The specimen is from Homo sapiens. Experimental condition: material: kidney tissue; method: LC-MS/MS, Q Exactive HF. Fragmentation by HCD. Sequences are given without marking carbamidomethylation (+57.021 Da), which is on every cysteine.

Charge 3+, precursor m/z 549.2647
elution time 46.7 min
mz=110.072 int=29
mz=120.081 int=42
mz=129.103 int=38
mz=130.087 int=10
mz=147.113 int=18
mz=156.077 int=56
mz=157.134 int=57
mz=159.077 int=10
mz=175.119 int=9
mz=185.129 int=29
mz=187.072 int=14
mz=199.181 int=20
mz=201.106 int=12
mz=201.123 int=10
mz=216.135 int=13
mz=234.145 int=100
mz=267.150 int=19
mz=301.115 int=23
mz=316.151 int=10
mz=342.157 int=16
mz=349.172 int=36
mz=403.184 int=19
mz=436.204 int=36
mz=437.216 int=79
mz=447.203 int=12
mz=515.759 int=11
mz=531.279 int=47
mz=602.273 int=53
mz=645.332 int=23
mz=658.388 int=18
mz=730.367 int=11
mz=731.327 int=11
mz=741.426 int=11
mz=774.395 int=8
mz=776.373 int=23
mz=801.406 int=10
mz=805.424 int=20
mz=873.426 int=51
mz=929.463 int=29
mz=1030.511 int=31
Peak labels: immonium H 110.072; y1 156.077; a2 157.134; b2 185.129; internal GEN 301.115; y2 342.157; internal PYW 447.203; y9++ 515.759; y4 602.273; y5 730.367; y13++ 731.327; y6 801.406; y8 929.463; y9 1030.511
Candidate: LAGENMTGAAKPYWH (confident)
PTMs: none
Formula: C74H108N20O21S
Bond coverage: 8 of 14
Protein match: Apoptosis-inducing factor 1, mitochondrial (AIFM1, O95831)
Organism: Homo sapiens